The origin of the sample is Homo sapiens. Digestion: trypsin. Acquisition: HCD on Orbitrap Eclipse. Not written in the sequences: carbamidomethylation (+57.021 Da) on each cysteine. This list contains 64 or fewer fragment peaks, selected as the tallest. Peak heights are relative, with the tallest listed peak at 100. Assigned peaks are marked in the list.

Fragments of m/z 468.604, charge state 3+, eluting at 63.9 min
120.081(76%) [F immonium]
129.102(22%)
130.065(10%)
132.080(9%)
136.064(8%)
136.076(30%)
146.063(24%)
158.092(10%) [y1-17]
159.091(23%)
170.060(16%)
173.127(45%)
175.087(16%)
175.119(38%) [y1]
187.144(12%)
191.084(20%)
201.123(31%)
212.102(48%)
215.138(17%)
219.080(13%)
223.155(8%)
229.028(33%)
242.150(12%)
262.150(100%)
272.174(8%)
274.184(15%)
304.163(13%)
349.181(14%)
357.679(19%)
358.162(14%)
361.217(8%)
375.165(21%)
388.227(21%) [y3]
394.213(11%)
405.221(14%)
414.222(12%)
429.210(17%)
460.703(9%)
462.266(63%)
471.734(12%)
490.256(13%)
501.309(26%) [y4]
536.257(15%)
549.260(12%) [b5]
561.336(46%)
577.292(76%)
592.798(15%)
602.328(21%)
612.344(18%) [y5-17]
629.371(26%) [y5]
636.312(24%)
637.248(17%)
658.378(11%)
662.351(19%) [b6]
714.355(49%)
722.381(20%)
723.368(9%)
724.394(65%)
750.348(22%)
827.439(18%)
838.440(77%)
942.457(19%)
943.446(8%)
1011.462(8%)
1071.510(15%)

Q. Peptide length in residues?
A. 12 amino acid residues.

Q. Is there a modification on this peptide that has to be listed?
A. No.

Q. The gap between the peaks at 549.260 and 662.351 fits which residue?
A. Gap: 113.091 | Match: leucine or isoleucine (L/I) | Residue mass: 113.084

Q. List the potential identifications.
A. FSKGEILQIVNR
Conf.: 98%

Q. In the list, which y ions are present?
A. y1, y3, y4 and y5.

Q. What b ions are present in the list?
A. b5 and b6.